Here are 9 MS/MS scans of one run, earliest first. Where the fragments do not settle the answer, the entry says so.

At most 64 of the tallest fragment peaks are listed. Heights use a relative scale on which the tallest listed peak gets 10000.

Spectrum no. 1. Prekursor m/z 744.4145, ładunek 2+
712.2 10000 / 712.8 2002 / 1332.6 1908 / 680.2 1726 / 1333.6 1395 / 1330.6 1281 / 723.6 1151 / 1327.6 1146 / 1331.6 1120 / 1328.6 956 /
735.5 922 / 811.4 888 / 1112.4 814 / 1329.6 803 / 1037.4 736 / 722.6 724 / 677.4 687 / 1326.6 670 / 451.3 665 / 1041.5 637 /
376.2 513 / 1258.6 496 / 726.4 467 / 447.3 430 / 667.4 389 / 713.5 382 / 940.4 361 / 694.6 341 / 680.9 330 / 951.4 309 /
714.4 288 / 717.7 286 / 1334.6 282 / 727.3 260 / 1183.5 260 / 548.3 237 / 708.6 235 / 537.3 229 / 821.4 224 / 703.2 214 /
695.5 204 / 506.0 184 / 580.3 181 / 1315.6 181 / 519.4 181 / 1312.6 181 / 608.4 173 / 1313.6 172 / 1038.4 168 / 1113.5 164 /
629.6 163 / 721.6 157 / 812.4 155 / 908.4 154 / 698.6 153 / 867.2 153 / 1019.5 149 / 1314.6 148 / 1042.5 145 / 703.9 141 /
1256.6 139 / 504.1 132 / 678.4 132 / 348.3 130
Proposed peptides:
- (tmtpro)-AATEGSSEK(tmtpro) | 90%
Explained peaks:
- p-H2O++, 735.5
- y(5)+, 811.4
- y(8)+, 1112.4
- b(8)+, 1037.4
- b(4)+, 677.4
- y(1)+, 451.3
- y(7)+, 1041.5
- b(1)+, 376.2
- b(2)+, 447.3
- y(3)+, 667.4
- y(6)+, 940.4
- b(3)+, 548.3
- b(6)+, 821.4
- y(2)+, 580.3
- b(8)+ isotope, 1038.4
- y(8)+ isotope, 1113.5
- y(5)+ isotope, 812.4
- y(7)+ isotope, 1042.5
- b(4)+ isotope, 678.4

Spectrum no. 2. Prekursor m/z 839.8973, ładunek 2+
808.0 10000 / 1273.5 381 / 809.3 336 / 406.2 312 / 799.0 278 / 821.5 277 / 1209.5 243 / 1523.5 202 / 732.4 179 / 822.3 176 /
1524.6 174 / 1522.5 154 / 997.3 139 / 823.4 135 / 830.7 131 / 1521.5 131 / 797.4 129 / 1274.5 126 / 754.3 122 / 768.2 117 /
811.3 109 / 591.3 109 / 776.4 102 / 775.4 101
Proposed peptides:
- (tmtpro)-TGQYSGM(ox)LDC(cam)AR | 90%
Explained peaks:
- b(4)+, 754.3
- b(3)+, 591.3

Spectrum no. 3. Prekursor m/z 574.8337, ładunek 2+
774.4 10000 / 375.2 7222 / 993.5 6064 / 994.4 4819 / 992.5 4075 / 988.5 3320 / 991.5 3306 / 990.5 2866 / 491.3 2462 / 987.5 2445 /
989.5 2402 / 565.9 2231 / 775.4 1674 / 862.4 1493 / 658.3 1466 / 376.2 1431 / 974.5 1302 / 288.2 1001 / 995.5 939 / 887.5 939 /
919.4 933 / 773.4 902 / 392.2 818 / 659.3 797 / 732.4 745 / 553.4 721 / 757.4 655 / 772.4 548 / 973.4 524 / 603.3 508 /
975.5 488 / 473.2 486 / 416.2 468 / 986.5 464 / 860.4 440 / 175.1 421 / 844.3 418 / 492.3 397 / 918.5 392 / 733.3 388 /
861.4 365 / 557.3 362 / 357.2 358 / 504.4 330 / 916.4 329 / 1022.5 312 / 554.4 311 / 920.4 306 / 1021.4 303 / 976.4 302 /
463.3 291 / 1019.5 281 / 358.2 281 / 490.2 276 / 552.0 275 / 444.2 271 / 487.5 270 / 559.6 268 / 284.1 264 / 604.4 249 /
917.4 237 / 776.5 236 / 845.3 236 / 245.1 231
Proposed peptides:
- (tmtpro)-ANLEELR | 75%
- (tmtpro)-ANIEELR | 15%
The sequence fits with Ile and with Leu.
Explained peaks for the leading candidate:
- p-H2O++, 565.9
- b(1)+, 376.2
- b(6)+, 974.5
- y(2)+, 288.2
- y(6)+, 773.4
- b(4)+, 732.4
- b(3)+, 603.3
- b(6)+ isotope, 975.5
- b(2)-NH3+, 473.2
- y(1)+, 175.1
- b(5)-NH3+, 844.3
- b(4)+ isotope, 733.3
- b(5)+, 861.4
- b(2)+, 490.2
- b(3)+ isotope, 604.4
- b(5)-NH3+ isotope, 845.3

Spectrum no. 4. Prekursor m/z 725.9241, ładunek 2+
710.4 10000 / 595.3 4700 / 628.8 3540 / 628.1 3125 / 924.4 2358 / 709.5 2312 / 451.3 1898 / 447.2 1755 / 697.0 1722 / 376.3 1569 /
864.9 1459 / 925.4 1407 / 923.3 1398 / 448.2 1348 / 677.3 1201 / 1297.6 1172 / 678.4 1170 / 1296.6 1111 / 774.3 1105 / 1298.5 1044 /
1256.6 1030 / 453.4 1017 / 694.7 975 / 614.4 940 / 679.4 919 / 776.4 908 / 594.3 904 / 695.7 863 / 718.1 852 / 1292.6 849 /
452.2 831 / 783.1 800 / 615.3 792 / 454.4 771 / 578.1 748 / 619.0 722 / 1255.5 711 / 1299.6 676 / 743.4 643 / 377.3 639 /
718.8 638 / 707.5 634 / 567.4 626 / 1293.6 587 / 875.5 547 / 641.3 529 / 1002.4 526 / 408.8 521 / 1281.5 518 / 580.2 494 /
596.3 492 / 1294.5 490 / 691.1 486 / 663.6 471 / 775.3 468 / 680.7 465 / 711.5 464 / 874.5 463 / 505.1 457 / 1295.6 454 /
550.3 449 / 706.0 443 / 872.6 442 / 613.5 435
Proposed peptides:
- (tmtpro)-GSEPVPEK(tmtpro) | 90%
Explained peaks:
- y(1)+, 451.3
- y(3)+, 677.3
- b(5)+, 774.3
- y(4)+, 776.4
- b(3)+, 578.1
- y(6)+, 1002.4
- y(2)+, 580.2
- b(5)+ isotope, 775.3
- a(3)+, 550.3

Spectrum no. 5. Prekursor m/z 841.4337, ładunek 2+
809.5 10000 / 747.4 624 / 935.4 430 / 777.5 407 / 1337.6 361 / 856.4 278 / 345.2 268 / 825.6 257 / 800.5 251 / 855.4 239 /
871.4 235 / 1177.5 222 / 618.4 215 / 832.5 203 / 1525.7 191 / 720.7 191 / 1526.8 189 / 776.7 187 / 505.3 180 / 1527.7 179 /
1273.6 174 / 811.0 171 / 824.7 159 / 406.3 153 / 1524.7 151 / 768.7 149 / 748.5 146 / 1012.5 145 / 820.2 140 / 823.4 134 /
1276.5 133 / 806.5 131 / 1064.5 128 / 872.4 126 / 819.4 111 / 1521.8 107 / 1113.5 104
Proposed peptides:
- (tmtpro)-TVIEPM(ox)AC(cam)DGLR | 90%
Explained peaks:
- b(4)+, 747.4
- y(8)+, 935.4
- b(9)+, 1337.6
- y(3)+, 345.2
- y(10)+, 1177.5
- b(3)+, 618.4
- p-H2O++, 832.5
- b(2)+, 505.3
- b(1)+, 406.3
- b(4)+ isotope, 748.5

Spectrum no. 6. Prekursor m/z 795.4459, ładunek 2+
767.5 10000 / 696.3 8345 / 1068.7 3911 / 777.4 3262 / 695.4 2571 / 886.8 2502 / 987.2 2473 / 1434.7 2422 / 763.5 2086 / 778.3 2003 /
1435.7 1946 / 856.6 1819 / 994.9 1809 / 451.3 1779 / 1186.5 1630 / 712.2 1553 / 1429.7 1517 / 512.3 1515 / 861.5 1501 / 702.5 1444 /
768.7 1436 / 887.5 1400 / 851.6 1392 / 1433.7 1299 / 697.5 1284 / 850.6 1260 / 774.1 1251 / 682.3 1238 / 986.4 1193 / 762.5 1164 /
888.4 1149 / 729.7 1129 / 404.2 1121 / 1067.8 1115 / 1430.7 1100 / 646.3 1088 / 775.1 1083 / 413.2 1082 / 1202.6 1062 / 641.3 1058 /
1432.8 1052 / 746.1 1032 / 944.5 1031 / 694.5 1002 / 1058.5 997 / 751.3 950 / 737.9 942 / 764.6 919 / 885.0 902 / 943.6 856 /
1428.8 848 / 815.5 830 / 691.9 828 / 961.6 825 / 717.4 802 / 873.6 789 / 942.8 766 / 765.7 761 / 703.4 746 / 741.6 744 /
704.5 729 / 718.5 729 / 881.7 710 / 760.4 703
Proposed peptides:
- (tmtpro)-VQGLLEEEAAAR | 90%
Explained peaks:
- y(11)+, 1186.5
- b(4)+, 702.5
- b(1)+, 404.2
- y(6)+, 646.3
- b(8)+, 1202.6
- b(6)+, 944.5
- y(10)+, 1058.5
- b(5)+, 815.5
- b(4)+ isotope, 703.4

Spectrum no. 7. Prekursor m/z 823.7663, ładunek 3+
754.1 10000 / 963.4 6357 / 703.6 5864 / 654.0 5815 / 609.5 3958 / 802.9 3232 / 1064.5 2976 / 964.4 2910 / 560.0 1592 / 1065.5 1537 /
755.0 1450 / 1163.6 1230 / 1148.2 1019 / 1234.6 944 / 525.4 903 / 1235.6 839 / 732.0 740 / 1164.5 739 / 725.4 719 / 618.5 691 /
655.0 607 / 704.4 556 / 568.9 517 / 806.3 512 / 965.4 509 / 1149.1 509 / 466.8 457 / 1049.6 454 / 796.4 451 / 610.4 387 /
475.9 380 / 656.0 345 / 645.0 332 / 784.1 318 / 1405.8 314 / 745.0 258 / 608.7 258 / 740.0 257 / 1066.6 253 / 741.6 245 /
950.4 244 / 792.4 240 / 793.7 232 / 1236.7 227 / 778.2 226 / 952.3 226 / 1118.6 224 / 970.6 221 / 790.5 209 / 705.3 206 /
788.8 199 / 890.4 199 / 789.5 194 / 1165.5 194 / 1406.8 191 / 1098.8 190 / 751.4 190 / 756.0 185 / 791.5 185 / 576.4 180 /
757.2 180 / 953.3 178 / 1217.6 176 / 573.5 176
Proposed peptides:
- (tmtpro)-ATVGSTEVSVAVTPDGYADAVR | 90%
Explained peaks:
- b(13)++, 754.1
- y(9)+, 963.4
- b(12)++, 703.6
- b(11)++, 654.0
- b(14)++, 802.9
- y(10)+, 1064.5
- y(9)+ isotope, 964.4
- y(10)+ isotope, 1065.5
- y(11)+, 1163.6
- b(21)++, 1148.2
- y(12)+, 1234.6
- b(8)++, 525.4
- y(11)+ isotope, 1164.5
- b(8)+, 1049.6
- b(11)-H2O++, 645.0
- b(12)+, 1405.8
- b(13)-H2O++, 745.0
- b(7)+, 950.4
- b(9)-H2O+, 1118.6
- b(12)+ isotope, 1406.8
- b(3)+, 576.4

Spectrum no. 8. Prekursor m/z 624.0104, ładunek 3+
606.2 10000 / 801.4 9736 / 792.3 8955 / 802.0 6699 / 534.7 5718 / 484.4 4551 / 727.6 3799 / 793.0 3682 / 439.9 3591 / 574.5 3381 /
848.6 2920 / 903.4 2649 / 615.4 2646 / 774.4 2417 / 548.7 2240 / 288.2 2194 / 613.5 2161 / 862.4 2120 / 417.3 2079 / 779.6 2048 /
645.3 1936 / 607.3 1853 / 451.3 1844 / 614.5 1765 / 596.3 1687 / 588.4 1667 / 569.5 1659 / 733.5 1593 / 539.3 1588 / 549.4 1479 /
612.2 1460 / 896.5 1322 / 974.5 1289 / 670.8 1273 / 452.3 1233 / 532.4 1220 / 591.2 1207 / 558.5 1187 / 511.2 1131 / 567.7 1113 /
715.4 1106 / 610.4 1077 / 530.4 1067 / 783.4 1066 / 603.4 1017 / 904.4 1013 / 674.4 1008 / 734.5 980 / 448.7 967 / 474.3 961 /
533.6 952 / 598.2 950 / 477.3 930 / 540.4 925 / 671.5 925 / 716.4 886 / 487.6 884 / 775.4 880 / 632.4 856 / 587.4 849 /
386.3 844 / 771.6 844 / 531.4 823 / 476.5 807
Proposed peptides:
- (tmtpro)-TILTYAEEDLELR | 90%
Explained peaks:
- b(11)++, 792.3
- b(6)++, 484.4
- b(10)++, 727.6
- b(12)++, 848.6
- y(7)+, 903.4
- y(6)+, 774.4
- y(2)+, 288.2
- b(8)++, 613.5
- y(3)+, 417.3
- y(5)+, 645.3
- y(9)++, 569.5
- b(4)+, 733.5
- b(5)+, 896.5
- y(8)+, 974.5
- b(9)++, 670.8
- y(4)+, 530.4
- y(7)+ isotope, 904.4
- b(4)+ isotope, 734.5
- y(6)+ isotope, 775.4
- b(3)+, 632.4

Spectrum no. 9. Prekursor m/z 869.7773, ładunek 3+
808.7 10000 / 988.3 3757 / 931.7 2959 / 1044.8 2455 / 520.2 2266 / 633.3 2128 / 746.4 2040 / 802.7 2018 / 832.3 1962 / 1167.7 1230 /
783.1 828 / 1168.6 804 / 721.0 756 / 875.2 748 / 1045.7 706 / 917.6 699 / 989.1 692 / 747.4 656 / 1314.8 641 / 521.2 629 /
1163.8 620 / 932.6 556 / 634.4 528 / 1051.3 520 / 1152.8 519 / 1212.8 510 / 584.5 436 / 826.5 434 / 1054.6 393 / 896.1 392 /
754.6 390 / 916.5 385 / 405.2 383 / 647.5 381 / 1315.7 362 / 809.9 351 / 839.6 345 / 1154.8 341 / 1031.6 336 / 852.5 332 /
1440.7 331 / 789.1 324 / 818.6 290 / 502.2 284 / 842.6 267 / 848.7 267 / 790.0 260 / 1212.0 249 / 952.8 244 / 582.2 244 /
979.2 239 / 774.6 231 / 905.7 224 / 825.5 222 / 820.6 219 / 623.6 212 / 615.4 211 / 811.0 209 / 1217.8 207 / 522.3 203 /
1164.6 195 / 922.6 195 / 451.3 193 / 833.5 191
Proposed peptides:
- (ac)-AAPPQPVTHLIFDM(ox)DGLLLDTER | 99%
Explained peaks:
- y(21)+++, 808.7
- b(18)++, 988.3
- b(17)++, 931.7
- b(19)++, 1044.8
- y(4)+, 520.2
- y(5)+, 633.3
- y(6)+, 746.4
- y(21)-H2O+++ or y(21)-NH3+++, 802.7
- y(22)+++, 832.3
- b(11)+, 1167.7
- b(11)+ isotope, 1168.6
- y(12)++, 721.0
- b(16)++, 875.2
- y(6)+ isotope, 747.4
- b(12)+, 1314.8
- y(4)+ isotope, 521.2
- y(20)++, 1163.8
- y(5)+ isotope, 634.4
- b(21)++, 1152.8
- b(11)++, 584.5
- b(10)+, 1054.6
- y(8)+, 916.5
- y(3)+, 405.2
- y(11)++, 647.5
- b(12)+ isotope, 1315.7
- y(9)+, 1031.6
- y(12)+, 1440.7
- b(14)++, 789.1
- y(4)-H2O+, 502.2
- y(5)-H2O+, 615.4

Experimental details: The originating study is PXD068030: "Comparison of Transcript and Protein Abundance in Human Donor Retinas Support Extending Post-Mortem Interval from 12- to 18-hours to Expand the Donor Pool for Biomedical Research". The biological source of the sample is Homo sapiens. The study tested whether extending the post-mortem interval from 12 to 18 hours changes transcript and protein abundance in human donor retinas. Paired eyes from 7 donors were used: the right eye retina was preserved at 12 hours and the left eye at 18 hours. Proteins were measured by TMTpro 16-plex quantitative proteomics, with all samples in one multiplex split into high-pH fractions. Conditions of this sample: material: retina (macular punch inferior to fovea); mixed in multiplex: post-mortem interval 12 h and 18 h, 7 donors; fraction: high pH fraction 20% acetonitrile. The peptides result from digestion with trypsin. Spectra were recorded on Orbitrap Eclipse using CID fragmentation. Low-resolution MS/MS; allow 0.5 m/z on fragment masses.